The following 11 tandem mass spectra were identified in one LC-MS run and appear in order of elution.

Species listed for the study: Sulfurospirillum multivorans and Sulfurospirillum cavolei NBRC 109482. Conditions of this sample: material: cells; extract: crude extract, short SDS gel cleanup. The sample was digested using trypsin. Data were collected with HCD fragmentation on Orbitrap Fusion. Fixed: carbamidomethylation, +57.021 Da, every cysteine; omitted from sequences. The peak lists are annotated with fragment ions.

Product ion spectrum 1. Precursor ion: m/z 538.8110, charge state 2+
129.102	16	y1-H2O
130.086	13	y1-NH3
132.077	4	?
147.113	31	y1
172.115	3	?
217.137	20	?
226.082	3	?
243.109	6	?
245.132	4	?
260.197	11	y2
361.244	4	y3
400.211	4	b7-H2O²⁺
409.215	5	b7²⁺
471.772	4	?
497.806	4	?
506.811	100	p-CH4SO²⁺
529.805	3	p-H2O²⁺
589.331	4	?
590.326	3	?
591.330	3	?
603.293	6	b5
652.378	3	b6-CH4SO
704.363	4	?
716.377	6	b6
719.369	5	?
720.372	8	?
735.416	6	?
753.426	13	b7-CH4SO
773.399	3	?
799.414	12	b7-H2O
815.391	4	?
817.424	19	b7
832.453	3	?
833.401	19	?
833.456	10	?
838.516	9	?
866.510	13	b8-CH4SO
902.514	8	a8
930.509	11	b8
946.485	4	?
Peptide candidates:
1) LM[Oxidation]RGEITIK 99%
PTMs: oxidation on M2 | Molecular formula: C46H85N13O14S | Theoretical neutral mass: 1075.6060 Da | Precursor error: +1.4 ppm | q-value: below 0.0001 | Measured neutral mass: 1075.607 Da

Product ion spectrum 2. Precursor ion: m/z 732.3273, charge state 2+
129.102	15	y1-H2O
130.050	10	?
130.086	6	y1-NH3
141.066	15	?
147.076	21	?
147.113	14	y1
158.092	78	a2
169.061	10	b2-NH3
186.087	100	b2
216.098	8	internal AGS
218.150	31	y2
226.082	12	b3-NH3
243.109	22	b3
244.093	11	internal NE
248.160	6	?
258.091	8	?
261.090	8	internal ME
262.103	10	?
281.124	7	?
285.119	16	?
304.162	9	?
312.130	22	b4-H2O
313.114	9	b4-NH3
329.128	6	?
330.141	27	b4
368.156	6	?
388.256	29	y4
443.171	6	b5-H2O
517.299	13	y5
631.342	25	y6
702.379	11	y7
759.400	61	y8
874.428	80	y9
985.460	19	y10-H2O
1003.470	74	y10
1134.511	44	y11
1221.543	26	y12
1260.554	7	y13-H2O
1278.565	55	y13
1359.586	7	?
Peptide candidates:
1) NAGSMEDGANEGIAK 99%
PTMs: none | Molecular formula: C57H94N18O25S | Theoretical neutral mass: 1462.6358 Da | Precursor error: +2.9 ppm | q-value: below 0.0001 | Measured neutral mass: 1462.640 Da

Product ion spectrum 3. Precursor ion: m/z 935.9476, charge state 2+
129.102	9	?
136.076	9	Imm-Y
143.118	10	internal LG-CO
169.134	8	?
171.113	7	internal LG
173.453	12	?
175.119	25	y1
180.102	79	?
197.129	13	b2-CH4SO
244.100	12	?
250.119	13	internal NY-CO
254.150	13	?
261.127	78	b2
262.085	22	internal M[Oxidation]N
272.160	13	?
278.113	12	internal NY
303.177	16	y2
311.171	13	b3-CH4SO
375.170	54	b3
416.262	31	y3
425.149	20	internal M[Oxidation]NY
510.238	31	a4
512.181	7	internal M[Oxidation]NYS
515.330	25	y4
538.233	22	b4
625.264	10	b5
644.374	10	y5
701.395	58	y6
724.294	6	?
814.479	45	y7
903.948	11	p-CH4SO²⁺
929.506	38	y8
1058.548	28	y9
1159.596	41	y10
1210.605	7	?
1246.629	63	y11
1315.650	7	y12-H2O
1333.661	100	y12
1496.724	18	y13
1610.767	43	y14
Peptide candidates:
1) IM[Oxidation]NYSSTEDLGEVLQR 99%
PTMs: oxidation on M2 | Molecular formula: C78H127N21O30S | Theoretical neutral mass: 1869.8778 Da | Precursor error: +1.5 ppm | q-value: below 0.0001 | Measured neutral mass: 1869.881 Da

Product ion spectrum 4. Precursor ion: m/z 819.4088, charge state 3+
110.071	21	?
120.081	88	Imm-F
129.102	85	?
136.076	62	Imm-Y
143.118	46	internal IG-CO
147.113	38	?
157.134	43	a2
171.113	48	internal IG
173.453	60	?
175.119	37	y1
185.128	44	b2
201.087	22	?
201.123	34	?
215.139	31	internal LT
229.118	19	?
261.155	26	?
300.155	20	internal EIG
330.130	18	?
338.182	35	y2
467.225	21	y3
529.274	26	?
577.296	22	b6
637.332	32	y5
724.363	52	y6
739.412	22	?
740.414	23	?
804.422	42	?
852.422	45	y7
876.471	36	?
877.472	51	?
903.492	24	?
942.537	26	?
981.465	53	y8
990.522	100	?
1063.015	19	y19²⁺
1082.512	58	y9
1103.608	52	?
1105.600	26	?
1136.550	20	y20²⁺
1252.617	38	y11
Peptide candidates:
1) LAFSTGKPCEIGLTEQSGLEYR 99%
PTMs: only the fixed ones | Molecular formula: C107H170N28O36S | Theoretical neutral mass: 2455.2053 Da | Precursor error: -0.3 ppm | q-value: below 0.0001 | Measured neutral mass: 2455.205 Da

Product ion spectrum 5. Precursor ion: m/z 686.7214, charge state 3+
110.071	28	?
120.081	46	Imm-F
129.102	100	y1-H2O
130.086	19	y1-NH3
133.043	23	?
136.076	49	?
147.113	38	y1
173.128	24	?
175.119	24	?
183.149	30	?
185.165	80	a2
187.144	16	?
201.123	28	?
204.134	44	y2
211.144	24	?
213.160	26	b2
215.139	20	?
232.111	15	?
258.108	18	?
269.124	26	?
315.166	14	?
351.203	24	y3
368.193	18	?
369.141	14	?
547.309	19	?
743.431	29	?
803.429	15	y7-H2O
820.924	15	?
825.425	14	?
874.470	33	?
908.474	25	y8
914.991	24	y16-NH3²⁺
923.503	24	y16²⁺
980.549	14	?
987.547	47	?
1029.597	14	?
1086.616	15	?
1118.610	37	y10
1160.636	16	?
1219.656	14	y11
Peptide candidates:
1) VIQEQIKTPLSEEVLFGK 90%
PTMs: none | Molecular formula: C94H156N22O29 | Theoretical neutral mass: 2057.1409 Da | Precursor error: +0.7 ppm | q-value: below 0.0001 | Measured neutral mass: 2057.142 Da

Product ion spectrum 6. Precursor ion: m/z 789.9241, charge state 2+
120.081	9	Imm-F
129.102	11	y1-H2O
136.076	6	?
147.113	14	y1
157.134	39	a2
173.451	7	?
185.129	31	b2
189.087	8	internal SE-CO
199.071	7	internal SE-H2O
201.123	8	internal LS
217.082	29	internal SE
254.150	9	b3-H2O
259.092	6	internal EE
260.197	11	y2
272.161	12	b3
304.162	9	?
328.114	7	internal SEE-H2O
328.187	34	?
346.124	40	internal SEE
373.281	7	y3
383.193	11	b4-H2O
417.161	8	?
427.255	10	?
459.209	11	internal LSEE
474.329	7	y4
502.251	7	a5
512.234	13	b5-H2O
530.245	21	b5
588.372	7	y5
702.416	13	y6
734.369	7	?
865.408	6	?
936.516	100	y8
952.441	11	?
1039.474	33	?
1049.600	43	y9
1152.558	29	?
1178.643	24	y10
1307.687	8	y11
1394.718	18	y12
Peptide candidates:
1) ALSEEIFSNNTLLK 99%
PTMs: none | Molecular formula: C70H115N17O24 | Theoretical neutral mass: 1577.8301 Da | Precursor error: +2.3 ppm | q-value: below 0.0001 | Measured neutral mass: 1577.834 Da

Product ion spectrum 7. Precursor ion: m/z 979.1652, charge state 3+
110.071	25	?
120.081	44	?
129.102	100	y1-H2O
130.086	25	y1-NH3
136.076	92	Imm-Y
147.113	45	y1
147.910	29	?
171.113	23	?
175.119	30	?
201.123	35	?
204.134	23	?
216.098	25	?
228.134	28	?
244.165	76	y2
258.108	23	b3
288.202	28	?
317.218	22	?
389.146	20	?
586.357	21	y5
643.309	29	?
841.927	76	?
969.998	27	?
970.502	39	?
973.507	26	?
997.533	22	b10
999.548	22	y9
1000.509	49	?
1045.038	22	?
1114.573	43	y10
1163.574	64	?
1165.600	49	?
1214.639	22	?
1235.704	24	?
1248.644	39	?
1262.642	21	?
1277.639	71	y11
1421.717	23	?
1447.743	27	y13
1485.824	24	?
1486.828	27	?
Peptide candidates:
1) AGENADIKVVAADAYGIYDDQAVQTLPK 90%
PTMs: none | Molecular formula: C129H203N33O45 | Theoretical neutral mass: 2934.4611 Da | Precursor error: +4.3 ppm | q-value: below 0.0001 | Measured neutral mass: 2934.474 Da

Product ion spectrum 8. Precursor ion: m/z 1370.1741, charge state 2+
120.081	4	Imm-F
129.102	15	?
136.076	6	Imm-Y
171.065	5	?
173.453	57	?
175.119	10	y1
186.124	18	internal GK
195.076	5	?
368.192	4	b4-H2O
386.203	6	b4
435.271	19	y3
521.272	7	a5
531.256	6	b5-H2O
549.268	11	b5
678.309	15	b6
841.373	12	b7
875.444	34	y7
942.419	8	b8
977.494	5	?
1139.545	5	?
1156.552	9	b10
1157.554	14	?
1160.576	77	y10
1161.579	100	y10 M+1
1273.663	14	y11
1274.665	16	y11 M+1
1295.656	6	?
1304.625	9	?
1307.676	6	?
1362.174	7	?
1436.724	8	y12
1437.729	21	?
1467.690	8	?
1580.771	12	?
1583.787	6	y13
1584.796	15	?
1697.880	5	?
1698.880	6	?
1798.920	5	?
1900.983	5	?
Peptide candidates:
1) AEGKYEYTTLFYIPSTPPMDLFR 99%
PTMs: none | Molecular formula: C129H187N27O37S | Theoretical neutral mass: 2738.3302 Da | Precursor error: +1.3 ppm | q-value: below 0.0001 | Measured neutral mass: 2738.334 Da

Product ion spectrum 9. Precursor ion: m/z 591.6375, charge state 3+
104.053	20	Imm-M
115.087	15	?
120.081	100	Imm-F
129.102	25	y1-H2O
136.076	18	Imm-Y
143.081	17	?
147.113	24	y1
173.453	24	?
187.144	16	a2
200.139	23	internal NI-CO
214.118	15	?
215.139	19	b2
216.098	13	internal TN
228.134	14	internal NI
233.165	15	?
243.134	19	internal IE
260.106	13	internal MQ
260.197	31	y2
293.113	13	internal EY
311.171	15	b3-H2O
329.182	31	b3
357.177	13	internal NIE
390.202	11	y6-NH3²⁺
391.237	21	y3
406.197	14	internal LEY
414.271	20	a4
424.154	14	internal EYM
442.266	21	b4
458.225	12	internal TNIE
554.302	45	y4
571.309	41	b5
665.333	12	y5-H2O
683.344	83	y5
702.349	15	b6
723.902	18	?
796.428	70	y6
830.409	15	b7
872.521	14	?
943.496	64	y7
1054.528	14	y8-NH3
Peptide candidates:
1) LTNIEMQFLEYMLK 99%
PTMs: none | Molecular formula: C81H129N17O23S2 | Theoretical neutral mass: 1771.8889 Da | Precursor error: +1.0 ppm | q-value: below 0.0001 | Measured neutral mass: 1771.891 Da

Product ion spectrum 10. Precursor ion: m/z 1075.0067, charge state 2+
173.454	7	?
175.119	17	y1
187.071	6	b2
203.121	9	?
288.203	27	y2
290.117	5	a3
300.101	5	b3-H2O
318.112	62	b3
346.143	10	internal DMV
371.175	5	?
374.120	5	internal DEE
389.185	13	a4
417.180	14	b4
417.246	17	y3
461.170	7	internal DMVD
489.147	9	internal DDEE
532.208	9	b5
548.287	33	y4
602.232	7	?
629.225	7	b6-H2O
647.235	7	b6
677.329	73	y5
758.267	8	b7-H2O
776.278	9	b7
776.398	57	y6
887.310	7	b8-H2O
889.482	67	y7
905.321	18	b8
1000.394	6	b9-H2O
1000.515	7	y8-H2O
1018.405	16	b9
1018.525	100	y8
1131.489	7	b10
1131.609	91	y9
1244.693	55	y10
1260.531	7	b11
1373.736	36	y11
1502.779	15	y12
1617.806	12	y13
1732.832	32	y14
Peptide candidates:
1) ADMVDDEELLELVEMEIR 99%
PTMs: none | Molecular formula: C90H149N21O35S2 | Theoretical neutral mass: 2147.9966 Da | Precursor error: +1.0 ppm | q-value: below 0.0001 | Measured neutral mass: 2147.999 Da

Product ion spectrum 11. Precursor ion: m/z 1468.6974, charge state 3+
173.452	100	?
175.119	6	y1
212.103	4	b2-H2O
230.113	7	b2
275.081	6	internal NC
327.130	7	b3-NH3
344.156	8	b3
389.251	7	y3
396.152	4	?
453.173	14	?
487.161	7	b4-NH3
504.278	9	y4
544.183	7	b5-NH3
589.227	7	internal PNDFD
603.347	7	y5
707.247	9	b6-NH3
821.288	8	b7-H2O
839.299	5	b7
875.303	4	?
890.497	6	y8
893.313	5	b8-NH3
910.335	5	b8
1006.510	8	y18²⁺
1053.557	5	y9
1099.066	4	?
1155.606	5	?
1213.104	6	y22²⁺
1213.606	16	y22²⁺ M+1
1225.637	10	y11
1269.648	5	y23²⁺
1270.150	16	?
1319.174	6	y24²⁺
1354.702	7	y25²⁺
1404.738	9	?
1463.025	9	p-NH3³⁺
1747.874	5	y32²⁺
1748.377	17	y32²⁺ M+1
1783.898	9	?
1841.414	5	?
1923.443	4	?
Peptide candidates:
1) QTNCGYDAPNDFDVVAVLNDAIKGEQCAIATYSSIVDLTR 90%
PTMs: only the fixed ones | Molecular formula: C188H295N51O67S2 | Theoretical neutral mass: 4403.0686 Da | Precursor error: +0.4 ppm | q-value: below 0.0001 | Measured neutral mass: 4403.070 Da